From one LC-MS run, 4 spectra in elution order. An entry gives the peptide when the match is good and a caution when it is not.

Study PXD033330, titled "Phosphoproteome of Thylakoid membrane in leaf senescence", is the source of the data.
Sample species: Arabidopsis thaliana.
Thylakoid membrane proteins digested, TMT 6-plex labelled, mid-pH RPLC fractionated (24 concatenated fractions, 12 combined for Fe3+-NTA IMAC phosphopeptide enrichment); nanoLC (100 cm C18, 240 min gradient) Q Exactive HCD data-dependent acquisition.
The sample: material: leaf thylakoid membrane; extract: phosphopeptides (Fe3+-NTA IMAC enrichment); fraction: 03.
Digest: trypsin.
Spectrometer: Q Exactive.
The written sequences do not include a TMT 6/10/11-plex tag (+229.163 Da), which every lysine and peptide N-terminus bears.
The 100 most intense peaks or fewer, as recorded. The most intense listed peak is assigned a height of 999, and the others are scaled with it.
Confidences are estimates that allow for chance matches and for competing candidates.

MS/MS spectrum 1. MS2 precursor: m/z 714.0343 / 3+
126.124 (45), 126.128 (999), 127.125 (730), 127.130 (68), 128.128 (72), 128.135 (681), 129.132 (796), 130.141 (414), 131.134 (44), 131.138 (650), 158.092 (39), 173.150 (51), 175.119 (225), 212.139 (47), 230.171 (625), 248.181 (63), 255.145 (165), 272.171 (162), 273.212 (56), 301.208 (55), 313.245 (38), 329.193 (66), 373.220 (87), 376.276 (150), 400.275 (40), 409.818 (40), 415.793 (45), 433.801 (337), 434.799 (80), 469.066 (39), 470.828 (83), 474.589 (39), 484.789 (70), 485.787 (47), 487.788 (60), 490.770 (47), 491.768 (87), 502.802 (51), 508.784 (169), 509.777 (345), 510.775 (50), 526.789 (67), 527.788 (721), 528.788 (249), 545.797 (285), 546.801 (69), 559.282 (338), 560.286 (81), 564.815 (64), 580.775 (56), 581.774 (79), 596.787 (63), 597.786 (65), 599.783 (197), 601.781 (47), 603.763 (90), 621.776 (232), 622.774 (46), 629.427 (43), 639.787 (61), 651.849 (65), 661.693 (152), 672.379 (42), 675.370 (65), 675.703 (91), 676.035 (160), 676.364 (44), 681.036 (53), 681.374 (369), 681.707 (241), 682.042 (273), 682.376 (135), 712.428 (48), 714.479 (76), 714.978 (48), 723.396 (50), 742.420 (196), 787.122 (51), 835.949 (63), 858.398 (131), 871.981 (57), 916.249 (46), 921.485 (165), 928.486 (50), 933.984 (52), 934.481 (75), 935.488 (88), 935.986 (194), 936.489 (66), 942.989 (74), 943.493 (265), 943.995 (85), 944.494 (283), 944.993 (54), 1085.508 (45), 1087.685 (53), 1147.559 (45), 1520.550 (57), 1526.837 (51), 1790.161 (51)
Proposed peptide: AVS[+79.9663]RDSKPSDGETPR
P(correct): 90%
Competing matches: AVSRDS[+79.9663]KPSDGETPR (prob. 10%)
Too few site-determining ions to place the modification firmly.
Monoisotopic mass: 2139.0727 Da
Error: +3.9 ppm
Fragment annotation (top candidate): y1 175.119 | y2 272.171 | y3 373.220 | y5 559.282 | y8 858.398 | y10²⁺ 651.849 | b1 301.208 | b2 400.275 | y1-NH3 158.092 | y2-NH3 255.145 | b10-H3PO4²⁺ 742.420 | a1 273.212 | prec-H3PO4³⁺ 681.374 | cleaved tag 230.171 | tag reporter 126.124 | tag reporter 126.128 | tag reporter 127.125 | tag reporter 127.130 | tag reporter 128.128 | tag reporter 128.135 | tag reporter 129.132 | tag reporter 130.141 | tag reporter 131.134 | tag reporter 131.138 | y5 13C 560.286 | prec-H3PO4³⁺ 13C 681.707 | prec-H3PO4³⁺ 13C2 682.042 | prec-H3PO4³⁺ 13C3 682.376

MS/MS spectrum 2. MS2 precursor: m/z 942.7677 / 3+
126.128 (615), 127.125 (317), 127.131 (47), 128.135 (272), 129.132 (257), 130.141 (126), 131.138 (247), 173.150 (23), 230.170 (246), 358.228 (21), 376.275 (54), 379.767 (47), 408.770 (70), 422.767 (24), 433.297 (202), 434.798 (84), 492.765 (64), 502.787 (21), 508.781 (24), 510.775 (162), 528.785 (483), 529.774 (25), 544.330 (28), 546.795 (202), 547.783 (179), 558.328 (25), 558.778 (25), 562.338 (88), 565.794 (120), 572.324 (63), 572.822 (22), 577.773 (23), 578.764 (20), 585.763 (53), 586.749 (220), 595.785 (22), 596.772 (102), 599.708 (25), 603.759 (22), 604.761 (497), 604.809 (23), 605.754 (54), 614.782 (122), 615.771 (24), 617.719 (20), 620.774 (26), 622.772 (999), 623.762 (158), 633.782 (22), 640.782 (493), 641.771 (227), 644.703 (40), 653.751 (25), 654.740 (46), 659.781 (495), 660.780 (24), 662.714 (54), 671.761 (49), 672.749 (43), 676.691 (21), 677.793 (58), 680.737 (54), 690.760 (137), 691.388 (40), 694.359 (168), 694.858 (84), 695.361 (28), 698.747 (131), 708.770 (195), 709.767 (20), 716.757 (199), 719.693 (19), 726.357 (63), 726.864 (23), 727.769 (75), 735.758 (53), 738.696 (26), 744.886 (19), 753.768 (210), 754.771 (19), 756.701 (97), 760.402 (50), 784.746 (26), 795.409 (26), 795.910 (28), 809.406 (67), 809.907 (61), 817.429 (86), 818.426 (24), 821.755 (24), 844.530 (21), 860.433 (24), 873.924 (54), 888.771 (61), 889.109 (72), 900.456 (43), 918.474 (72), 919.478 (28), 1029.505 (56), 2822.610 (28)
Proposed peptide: QKEM[+15.9949]SEEDTEETGS[+79.9663]EEGK
P(correct): 45%
Competing matches: QKEM[+15.9949]SEEDTEET[+79.9663]GSEEGK (prob. 40%)
Too few site-determining ions to place the modification firmly.
Fragment annotation (top candidate): y1 376.275 | y2 433.297 | y3 562.338 | y4 691.388 | b1 358.228 | b3 844.530 | b3²⁺ 422.767 | b8²⁺ 726.357 | y3-H2O 544.330 | y5-H3PO4 760.402 | y6-H3PO4 817.429 | y7-H3PO4 918.474 | cleaved tag 230.170 | tag reporter 126.128 | tag reporter 127.125 | tag reporter 127.131 | tag reporter 128.135 | tag reporter 129.132 | tag reporter 130.141 | tag reporter 131.138 | b8²⁺ 13C 726.864 | y6-H3PO4 13C 818.426 | y7-H3PO4 13C 919.478

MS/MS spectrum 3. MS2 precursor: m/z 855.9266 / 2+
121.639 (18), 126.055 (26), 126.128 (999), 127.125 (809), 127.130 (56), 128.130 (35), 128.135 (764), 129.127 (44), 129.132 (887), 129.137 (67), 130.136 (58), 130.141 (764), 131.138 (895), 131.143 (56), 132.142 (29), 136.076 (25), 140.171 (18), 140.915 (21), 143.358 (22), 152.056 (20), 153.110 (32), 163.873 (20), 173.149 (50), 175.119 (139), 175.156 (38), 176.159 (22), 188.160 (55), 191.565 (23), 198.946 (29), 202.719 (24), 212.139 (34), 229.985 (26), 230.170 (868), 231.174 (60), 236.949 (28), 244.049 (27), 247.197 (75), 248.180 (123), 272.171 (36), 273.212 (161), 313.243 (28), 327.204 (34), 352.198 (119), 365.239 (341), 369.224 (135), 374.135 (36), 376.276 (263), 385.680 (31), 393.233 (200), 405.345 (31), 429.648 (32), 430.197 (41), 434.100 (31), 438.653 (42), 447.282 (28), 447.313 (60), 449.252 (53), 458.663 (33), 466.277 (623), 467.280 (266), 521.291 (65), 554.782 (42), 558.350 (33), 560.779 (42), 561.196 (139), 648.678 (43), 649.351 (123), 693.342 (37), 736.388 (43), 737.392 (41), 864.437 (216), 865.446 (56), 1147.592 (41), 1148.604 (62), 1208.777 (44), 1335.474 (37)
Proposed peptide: YQQSQIST[+79.9663]PPPR
P(correct): 75%
Competing matches: YQQSQIS[+79.9663]TPPPR (prob. 20%)
Too few site-determining ions to place the modification firmly.
Fragment annotation (top candidate): y1 175.119 | y2 272.171 | y3 369.224 | y4 466.277 | b1 393.233 | b2 521.291 | b3 649.351 | b4 736.388 | b5 864.437 | y3-NH3 352.198 | y4-NH3 449.252 | b8-H3PO4 1147.592 | a1 365.239 | Imm-Y 136.076 | cleaved tag 230.170 | tag reporter 126.128 | tag reporter 127.125 | tag reporter 127.130 | tag reporter 128.130 | tag reporter 128.135 | tag reporter 129.127 | tag reporter 129.132 | tag reporter 129.137 | tag reporter 130.136 | tag reporter 130.141 | tag reporter 131.138 | tag reporter 131.143 | tag reporter 13C 132.142 | cleaved tag 13C 231.174 | y4 13C 467.280 | b4 13C 737.392 | b5 13C 865.446

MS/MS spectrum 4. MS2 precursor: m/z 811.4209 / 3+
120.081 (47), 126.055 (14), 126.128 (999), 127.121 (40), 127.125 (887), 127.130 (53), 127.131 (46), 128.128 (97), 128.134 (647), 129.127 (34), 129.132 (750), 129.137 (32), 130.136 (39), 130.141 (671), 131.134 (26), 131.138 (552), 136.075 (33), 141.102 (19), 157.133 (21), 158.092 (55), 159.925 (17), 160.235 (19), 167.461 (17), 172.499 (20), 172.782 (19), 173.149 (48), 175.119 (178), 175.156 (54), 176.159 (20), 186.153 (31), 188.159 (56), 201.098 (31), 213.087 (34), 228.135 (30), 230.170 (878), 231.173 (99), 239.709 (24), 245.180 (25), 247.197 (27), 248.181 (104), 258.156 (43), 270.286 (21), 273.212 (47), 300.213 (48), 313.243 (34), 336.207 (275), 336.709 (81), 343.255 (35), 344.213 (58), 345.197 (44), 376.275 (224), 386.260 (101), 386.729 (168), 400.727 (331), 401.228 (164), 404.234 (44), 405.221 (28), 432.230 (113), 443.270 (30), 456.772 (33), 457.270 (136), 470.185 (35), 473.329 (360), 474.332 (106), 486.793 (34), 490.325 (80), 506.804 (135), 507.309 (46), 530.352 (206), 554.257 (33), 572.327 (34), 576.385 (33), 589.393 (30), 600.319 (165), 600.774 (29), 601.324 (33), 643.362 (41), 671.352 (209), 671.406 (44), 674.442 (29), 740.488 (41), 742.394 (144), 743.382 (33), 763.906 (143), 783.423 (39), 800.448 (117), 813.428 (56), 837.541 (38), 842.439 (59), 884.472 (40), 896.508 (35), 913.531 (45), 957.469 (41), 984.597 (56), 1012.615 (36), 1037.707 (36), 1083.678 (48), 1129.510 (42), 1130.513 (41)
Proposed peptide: GRLDEIVVQGDDVQVEEM[+15.9949]R
P(correct): 90%
Monoisotopic mass: 2431.2216 Da
Error: +7.9 ppm
Fragment annotation: y1 175.119 | b4 671.406 | b4²⁺ 336.207 | b5 800.448 | b5²⁺ 400.727 | b6 913.531 | b6²⁺ 457.270 | b7²⁺ 506.804 | b12²⁺ 763.906 | y1-NH3 158.092 | y2-CH4SO 258.156 | y7-CH4SO 842.439 | y8-CH4SO 957.469 | y10-CH4SO 1129.510 | b5-NH3 783.423 | b6-NH3 896.508 | cleaved tag 230.170 | tag reporter 126.128 | tag reporter 127.121 | tag reporter 127.125 | tag reporter 127.130 | tag reporter 127.131 | tag reporter 128.128 | tag reporter 128.134 | tag reporter 129.127 | tag reporter 129.132 | tag reporter 129.137 | tag reporter 130.136 | tag reporter 130.141 | tag reporter 131.134 | tag reporter 131.138 | cleaved tag 13C 231.173 | b4²⁺ 13C 336.709 | b5²⁺ 13C 401.228 | b7²⁺ 13C 507.309 | y10-CH4SO 13C 1130.513
Likely also present: DSPAAAAAPDGATATKPKPPPIGPK (4+, m/z 811.48): y1 376.275 | b2 432.230 | y2 473.329 | y3 530.352 | b4 600.319 | y5 740.488 | b6 742.394 | b7 813.428 | y6 837.541 | b8 884.472